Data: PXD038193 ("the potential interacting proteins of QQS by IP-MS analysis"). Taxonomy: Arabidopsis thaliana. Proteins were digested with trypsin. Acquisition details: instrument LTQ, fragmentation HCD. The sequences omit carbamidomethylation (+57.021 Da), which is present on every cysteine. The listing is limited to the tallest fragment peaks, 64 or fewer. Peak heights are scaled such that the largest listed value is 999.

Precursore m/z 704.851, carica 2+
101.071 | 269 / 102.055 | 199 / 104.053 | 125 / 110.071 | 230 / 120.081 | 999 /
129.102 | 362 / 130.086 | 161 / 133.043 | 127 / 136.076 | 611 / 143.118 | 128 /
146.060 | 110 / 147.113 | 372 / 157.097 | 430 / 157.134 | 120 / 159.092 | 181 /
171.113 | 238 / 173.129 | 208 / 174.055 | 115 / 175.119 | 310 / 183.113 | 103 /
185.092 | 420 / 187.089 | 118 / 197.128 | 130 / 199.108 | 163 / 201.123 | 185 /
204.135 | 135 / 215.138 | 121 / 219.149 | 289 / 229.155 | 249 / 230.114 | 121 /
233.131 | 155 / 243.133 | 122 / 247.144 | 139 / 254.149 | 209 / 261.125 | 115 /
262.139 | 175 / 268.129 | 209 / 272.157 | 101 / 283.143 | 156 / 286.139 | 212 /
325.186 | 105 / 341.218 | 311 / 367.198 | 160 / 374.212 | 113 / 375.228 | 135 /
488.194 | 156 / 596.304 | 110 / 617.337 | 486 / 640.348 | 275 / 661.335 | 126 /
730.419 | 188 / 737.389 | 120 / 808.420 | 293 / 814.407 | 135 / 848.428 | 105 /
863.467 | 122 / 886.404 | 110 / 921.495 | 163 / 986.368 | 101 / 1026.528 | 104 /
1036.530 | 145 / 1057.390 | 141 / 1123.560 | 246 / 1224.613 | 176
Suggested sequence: SPTSDIANTFLDK, probability 99%
Modified residues: none | Formula: C61H97N15O23 | Matched intensity: 38% | Measured neutral mass: 1407.687 Da | Order not shown by the fragments: N8-F10
Identified fragments:
101.071 | 269 [unassigned] / 102.055 | 199 [unassigned] / 104.053 | 125 [unassigned] / 110.071 | 230 [unassigned] / 120.081 | 999 [F immonium] /
129.102 | 362 [y1-H2O] / 130.086 | 161 [y1-NH3] / 133.043 | 127 [unassigned] / 136.076 | 611 [unassigned] / 143.118 | 128 [unassigned] /
146.060 | 110 [unassigned] / 147.113 | 372 [y1] / 157.097 | 430 [a2] / 157.134 | 120 [unassigned] / 159.092 | 181 [unassigned] /
171.113 | 238 [unassigned] / 173.129 | 208 [unassigned] / 174.055 | 115 [unassigned] / 175.119 | 310 [unassigned] / 183.113 | 103 [unassigned] /
185.092 | 420 [b2] / 187.089 | 118 [unassigned] / 197.128 | 130 [unassigned] / 199.108 | 163 [unassigned] / 201.123 | 185 [unassigned] /
204.135 | 135 [unassigned] / 215.138 | 121 [unassigned] / 219.149 | 289 [unassigned] / 229.155 | 249 [unassigned] / 230.114 | 121 [unassigned] /
233.131 | 155 [unassigned] / 243.133 | 122 [unassigned] / 247.144 | 139 [unassigned] / 254.149 | 209 [unassigned] / 261.125 | 115 [unassigned] /
262.139 | 175 [y2] / 268.129 | 209 [b3-H2O] / 272.157 | 101 [unassigned] / 283.143 | 156 [unassigned] / 286.139 | 212 [b3] /
325.186 | 105 [unassigned] / 341.218 | 311 [unassigned] / 367.198 | 160 [unassigned] / 374.212 | 113 [unassigned] / 375.228 | 135 [y3] /
488.194 | 156 [b5] / 596.304 | 110 [unassigned] / 617.337 | 486 [unassigned] / 640.348 | 275 [unassigned] / 661.335 | 126 [y12^2] /
730.419 | 188 [unassigned] / 737.389 | 120 [y6] / 808.420 | 293 [y7] / 814.407 | 135 [unassigned] / 848.428 | 105 [unassigned] /
863.467 | 122 [unassigned] / 886.404 | 110 [unassigned] / 921.495 | 163 [y8] / 986.368 | 101 [unassigned] / 1026.528 | 104 [unassigned] /
1036.530 | 145 [y9] / 1057.390 | 141 [unassigned] / 1123.560 | 246 [y10] / 1224.613 | 176 [y11]
Probable second peptide in the scan: ASHDESTEEAIEFATQYGK (3+), giving y2 204.135, y3 367.198, y5 596.304, y7 814.407, b9 986.368